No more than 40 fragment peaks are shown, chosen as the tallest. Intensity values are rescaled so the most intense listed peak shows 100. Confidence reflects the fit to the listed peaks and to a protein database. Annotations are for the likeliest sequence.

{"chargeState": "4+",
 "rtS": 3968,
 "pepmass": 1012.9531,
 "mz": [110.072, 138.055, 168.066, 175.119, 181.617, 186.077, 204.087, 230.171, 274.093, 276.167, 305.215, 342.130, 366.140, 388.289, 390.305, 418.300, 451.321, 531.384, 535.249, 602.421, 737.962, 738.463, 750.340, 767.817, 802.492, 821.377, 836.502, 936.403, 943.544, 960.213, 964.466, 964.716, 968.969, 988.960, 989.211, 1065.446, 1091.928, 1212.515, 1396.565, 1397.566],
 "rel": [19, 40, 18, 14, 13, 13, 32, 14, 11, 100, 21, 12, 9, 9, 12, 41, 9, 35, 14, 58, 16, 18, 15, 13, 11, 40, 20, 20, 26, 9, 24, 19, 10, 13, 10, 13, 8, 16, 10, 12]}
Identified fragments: y2 276.167 | b3 602.421 | b1 418.300 | y8 821.377 | b2 531.384 | b6 943.544 | tag ion 305.215 | b10-H3PO4++ 836.502 | y9 936.403 | immonium H 110.072 | b8++ iso1 738.463 | y11 1212.515 | b8++ 737.962 | y7 750.340 | y5 535.249 | y1 175.119 | y10 1065.446 | a1 390.305 | y13-H3PO4 iso1 1397.566 | int. PED 342.130 | y13-H3PO4 1396.565
Likeliest peptide: [TMTpro]-LLAPEDVK[TMTpro]QS[Phospho]PDEFC[Carbamidomethyl]HS[Phospho]DFEDASQGSDTR (99%)
Chemical formula: C153[13C]14H258N40[15N]4O66P2S
Calculated monoisotopic mass: 4047.7732 Da
Precursor error: +2.5 ppm
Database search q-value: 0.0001
Protein: BTB/POZ domain-containing protein KCTD16 (Kctd16, Q5DTY9)
Residues: 121-149
Observed mass: 4047.783 Da
Order not shown by the fragments: P4-D6, V7-K8, Q9-D18, S23-Q24, G25-D27

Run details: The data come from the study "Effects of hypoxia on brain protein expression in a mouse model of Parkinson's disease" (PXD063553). organism=Mus musculus. The sample: strain: C57BL/6J; material: substantia nigra; extract: phosphopeptide enrichment (Fe-NTA); method: TMTpro multiplex, Orbitrap LC-MS/MS; mixed conditions: alpha-synuclein monomer or preformed fibril injection, normoxia (21% oxygen) or hypoxia (11% oxygen). Digestion of the proteins employed trypsin. The technique used to fragment the peptides was HCD.